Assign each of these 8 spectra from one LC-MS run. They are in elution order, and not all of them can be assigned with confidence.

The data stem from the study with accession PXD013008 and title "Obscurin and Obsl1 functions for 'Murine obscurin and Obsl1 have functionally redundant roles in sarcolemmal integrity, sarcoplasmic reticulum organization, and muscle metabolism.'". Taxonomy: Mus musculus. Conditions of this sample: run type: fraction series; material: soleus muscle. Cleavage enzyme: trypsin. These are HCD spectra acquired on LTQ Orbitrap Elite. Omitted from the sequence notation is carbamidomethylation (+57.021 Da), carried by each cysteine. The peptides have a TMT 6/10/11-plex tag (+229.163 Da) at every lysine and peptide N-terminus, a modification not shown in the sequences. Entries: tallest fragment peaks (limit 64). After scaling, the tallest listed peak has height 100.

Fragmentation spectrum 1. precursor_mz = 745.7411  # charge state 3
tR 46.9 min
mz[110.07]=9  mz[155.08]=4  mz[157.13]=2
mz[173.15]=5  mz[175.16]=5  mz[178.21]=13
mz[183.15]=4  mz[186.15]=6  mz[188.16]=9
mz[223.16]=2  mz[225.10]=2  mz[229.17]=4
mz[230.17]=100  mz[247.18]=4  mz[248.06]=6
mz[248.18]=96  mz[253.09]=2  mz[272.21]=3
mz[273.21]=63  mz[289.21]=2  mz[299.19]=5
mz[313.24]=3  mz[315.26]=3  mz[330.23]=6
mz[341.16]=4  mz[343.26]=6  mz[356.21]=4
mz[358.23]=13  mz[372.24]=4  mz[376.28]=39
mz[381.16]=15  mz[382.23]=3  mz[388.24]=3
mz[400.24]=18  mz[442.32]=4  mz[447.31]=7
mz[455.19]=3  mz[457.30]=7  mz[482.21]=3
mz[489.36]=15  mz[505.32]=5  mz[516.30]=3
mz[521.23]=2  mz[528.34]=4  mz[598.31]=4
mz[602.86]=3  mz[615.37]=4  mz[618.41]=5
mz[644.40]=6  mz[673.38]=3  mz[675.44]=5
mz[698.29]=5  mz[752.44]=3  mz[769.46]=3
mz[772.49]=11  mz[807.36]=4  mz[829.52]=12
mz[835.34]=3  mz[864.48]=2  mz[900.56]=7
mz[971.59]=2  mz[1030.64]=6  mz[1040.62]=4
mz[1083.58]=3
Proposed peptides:
* QM(+15.99)LTESM(+15.99)LEPVPELK 90%
Mods: oxidation on M2 and oxidation on M7 | Calculated mass: 2234.1944 Da
Annotation: 376.28 y1 | 489.36 y2 | 618.41 y3 | 1040.62 y7 | 358.23 b1 | 330.23 a1 | 230.17 tag ion

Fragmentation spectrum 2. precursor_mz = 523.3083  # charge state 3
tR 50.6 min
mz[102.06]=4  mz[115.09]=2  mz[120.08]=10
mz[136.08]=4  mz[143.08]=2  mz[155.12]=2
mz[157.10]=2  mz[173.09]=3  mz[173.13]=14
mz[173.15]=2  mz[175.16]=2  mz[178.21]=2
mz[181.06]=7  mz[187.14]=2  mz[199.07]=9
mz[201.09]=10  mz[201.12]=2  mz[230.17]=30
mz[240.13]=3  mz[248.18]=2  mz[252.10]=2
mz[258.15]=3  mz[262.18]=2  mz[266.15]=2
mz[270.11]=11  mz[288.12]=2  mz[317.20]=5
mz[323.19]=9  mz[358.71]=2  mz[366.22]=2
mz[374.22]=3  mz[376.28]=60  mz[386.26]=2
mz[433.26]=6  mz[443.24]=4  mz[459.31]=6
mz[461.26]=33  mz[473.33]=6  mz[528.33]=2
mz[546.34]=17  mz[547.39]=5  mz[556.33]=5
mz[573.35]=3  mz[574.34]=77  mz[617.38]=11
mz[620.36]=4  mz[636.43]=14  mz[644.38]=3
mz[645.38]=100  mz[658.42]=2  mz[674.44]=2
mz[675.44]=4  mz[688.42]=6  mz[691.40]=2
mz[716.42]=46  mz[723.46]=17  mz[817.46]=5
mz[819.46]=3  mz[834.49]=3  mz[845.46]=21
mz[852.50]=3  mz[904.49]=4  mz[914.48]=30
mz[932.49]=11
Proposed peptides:
* SGSLAAESIFK 99%
Mods: only the fixed ones | Calculated mass: 1566.9023 Da
Annotation: 376.28 y1 | 262.18 y2(2+) | 636.43 y3 | 723.46 y4 | 852.50 y5 | 317.20 b1 | 374.22 b2 | 461.26 b3 | 574.34 b4 | 645.38 b5 | 716.42 b6 | 845.46 b7 | 932.49 b8 | 834.49 y5-H2O | 443.24 b3-H2O | 556.33 b4-H2O | 914.48 b8-H2O | 433.26 a3 | 546.34 a4 | 617.38 a5 | 688.42 a6 | 817.46 a7 | 904.49 a8 | 115.09 AA-CO internal | 143.08 AA internal | 173.09 AE-CO internal | 201.09 AE internal | 240.13 GSL-H2O internal | 258.15 GSL internal | 270.11 AES-H2O internal | 288.12 AES internal | 102.06 Imm-E | 120.08 Imm-F | 230.17 tag ion

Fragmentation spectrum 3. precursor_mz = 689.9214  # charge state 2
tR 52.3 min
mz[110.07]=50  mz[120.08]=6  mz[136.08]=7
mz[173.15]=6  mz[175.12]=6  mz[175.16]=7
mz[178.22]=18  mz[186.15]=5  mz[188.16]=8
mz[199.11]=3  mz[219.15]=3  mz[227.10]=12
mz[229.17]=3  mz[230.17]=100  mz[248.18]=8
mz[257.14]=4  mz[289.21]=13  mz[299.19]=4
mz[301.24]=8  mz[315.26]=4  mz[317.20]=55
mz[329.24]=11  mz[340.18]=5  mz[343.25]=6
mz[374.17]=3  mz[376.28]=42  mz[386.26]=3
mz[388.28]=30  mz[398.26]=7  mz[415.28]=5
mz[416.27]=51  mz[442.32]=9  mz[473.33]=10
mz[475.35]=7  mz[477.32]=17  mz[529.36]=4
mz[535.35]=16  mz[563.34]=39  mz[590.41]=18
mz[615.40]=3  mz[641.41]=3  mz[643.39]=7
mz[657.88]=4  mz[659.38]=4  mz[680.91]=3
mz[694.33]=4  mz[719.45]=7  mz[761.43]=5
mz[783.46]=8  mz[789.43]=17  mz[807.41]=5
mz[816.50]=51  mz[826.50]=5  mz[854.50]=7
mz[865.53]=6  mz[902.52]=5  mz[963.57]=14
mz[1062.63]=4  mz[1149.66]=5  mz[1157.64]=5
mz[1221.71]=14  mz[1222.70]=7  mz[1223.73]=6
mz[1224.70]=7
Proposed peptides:
* SVFPELTK 99%
Mods: only the fixed ones | Calculated mass: 1377.8273 Da
Annotation: 376.28 y1 | 477.32 y2 | 590.41 y3 | 719.45 y4 | 816.50 y5 | 963.57 y6 | 317.20 b1 | 416.27 b2 | 563.34 b3 | 789.43 b5 | 902.52 b6 | 398.26 b2-H2O | 289.21 a1 | 388.28 a2 | 535.35 a3 | 761.43 a5 | 680.91 precursor-H2O(2+) | 199.11 PE-CO internal | 227.10 PE internal | 340.18 PEL internal | 374.17 FPE internal | 120.08 Imm-F | 230.17 tag ion

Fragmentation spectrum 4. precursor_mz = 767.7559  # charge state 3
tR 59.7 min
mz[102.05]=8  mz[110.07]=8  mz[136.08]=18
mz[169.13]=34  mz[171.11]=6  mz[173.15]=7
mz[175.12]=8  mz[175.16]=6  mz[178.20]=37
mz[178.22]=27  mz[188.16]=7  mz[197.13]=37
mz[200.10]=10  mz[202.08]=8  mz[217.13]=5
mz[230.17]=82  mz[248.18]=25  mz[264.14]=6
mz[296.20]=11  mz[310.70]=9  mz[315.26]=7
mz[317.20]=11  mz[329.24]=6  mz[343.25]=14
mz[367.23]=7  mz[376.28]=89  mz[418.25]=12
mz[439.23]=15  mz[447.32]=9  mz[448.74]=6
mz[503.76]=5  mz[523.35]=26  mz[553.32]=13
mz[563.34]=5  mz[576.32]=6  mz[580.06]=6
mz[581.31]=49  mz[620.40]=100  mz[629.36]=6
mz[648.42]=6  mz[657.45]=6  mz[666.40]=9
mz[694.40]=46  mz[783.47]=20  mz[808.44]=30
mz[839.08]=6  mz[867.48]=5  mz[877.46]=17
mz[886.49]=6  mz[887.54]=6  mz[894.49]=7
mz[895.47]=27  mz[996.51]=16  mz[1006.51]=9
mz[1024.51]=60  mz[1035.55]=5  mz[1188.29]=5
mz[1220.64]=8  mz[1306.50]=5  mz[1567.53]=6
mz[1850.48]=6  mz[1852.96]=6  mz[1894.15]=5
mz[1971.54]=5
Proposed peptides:
* STYLNSEPVVAQYPFK 99%
Mods: only the fixed ones | Calculated mass: 2300.2458 Da
Annotation: 376.28 y1 | 523.35 y2 | 620.40 y3 | 310.70 y3(2+) | 783.47 y4 | 317.20 b1 | 418.25 b2 | 581.31 b3 | 694.40 b4 | 808.44 b5 | 895.47 b6 | 1024.51 b7 | 1220.64 b9 | 894.49 y5-NH3 | 877.46 b6-H2O | 1006.51 b7-H2O | 553.32 a3 | 666.40 a4 | 867.48 a6 | 169.13 PV-CO internal | 171.11 VA internal | 197.13 PV internal | 200.10 AQ internal | 296.20 PVV internal | 367.23 PVVA internal | 102.05 Imm-E | 136.08 Imm-Y | 230.17 tag ion

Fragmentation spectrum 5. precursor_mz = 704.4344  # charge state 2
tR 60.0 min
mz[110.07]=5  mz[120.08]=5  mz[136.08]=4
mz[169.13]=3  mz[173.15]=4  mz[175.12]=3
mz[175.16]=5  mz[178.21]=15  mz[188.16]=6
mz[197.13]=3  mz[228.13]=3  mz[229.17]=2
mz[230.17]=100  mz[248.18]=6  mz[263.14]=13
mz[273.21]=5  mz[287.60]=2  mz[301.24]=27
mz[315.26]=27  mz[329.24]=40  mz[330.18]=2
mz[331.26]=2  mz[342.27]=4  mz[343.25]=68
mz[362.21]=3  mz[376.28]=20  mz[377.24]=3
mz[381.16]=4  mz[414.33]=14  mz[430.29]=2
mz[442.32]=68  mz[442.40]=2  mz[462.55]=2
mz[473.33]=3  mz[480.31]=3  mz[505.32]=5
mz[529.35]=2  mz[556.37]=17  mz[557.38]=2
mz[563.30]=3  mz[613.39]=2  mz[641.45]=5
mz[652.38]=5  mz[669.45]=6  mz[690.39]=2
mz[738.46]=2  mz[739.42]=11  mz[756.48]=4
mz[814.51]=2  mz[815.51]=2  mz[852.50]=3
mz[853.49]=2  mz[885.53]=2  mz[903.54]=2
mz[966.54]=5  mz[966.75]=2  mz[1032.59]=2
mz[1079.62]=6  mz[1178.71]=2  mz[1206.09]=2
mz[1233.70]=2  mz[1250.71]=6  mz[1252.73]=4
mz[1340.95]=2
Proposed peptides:
* VLNISFEK 99%
Mods: only the fixed ones | Calculated mass: 1406.8539 Da
Annotation: 376.28 y1 | 505.32 y2 | 652.38 y3 | 739.42 y4 | 852.50 y5 | 966.54 y6 | 1079.62 y7 | 329.24 b1 | 442.32 b2 | 556.37 b3 | 669.45 b4 | 756.48 b5 | 903.54 b6 | 1032.59 b7 | 738.46 b5-H2O | 885.53 b6-H2O | 301.24 a1 | 414.33 a2 | 641.45 a4 | 228.13 LN internal | 120.08 Imm-F | 230.17 tag ion

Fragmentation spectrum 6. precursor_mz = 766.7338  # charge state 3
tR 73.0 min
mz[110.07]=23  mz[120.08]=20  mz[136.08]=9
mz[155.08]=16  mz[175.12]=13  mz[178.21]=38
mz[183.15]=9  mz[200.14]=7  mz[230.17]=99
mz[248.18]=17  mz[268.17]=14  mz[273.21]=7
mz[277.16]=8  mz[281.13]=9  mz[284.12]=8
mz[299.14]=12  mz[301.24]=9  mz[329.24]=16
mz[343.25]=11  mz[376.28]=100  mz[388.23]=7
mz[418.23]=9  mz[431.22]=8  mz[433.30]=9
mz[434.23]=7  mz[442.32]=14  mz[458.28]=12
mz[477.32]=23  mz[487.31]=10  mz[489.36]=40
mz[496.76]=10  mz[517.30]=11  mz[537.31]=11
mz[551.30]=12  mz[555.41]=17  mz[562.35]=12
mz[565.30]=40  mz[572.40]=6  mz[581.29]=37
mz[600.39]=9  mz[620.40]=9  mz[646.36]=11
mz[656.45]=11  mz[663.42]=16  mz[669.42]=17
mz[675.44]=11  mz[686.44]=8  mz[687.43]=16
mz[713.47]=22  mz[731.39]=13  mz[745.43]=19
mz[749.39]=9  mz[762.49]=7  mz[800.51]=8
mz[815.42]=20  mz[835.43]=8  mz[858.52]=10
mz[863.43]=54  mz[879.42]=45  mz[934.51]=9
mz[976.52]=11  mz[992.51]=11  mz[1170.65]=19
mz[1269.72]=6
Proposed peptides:
* M(+15.99)GFPSNIVDSAAENMIK 80%
* MGFPSNIVDSAAENM(+15.99)IK 20%
The peaks do not settle the modification site.
Annotation (top candidate): 376.28 y1 | 489.36 y2 | 620.40 y3 | 934.51 y6 | 434.23 b2 | 581.29 b3 | 879.42 b6 | 992.51 b7 | 517.30 b3-CH4SO | 815.42 b6-CH4SO | 281.13 PSN-H2O internal | 299.14 PSN internal | 120.08 Imm-F | 230.17 tag ion

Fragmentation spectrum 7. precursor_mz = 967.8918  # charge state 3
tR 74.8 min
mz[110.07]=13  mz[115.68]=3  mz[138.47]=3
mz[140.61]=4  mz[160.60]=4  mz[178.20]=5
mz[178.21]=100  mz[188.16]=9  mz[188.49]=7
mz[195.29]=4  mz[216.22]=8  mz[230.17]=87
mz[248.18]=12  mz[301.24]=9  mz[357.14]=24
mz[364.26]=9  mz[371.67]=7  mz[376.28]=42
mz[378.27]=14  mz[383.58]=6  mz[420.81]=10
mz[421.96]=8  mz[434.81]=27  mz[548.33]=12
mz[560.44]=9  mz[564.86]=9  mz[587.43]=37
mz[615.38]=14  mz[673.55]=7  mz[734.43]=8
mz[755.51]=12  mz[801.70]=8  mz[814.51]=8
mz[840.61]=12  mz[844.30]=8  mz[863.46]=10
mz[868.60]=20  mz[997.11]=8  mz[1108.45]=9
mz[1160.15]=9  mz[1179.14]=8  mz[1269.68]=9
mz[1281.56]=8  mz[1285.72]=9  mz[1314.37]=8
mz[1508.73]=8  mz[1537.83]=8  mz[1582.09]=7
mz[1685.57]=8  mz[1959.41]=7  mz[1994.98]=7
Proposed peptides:
* KPALPYTPGSDVAGIIESVGDK 90%
Mods: only the fixed ones | Calculated mass: 2900.6468 Da
Annotation: 376.28 y1 | 548.33 y3 | 734.43 y5 | 863.46 y6 | 587.43 b1 | 755.51 b3 | 378.27 b3(2+) | 868.60 b4 | 434.81 b4(2+) | 564.86 b6(2+) | 615.38 b7(2+) | 840.61 a4 | 357.14 PGSD internal | 230.17 tag ion

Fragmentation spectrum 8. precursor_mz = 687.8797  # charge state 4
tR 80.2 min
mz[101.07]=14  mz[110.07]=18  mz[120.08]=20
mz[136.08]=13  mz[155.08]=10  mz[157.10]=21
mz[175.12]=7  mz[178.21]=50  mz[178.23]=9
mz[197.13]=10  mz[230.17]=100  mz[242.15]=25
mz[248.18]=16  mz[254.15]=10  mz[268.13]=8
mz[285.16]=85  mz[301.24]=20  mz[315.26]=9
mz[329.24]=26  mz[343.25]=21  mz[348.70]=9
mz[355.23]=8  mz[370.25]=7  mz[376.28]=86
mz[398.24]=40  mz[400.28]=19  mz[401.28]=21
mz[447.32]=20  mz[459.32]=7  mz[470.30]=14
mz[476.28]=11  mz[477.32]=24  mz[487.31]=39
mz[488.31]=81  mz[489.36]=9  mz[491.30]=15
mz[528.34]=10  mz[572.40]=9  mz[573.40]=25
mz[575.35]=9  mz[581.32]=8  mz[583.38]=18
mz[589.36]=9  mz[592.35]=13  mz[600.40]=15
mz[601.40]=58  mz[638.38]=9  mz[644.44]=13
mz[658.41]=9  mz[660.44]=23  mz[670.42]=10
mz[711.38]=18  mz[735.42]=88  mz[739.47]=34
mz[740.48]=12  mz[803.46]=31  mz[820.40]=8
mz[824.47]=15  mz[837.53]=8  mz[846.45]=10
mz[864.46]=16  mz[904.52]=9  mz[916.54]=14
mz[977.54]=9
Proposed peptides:
* M(+15.99)VLVDLPGVINTVTSGM(+15.99)APDTK 90%
Mods: oxidation on M1 and oxidation on M17 | Calculated mass: 2747.4855 Da
Annotation: 376.28 y1 | 477.32 y2 | 592.35 y3 | 476.28 b2 | 589.36 b3 | 803.46 b5 | 916.54 b6 | 459.32 y2-H2O | 670.42 b4-H2O | 230.17 tag ion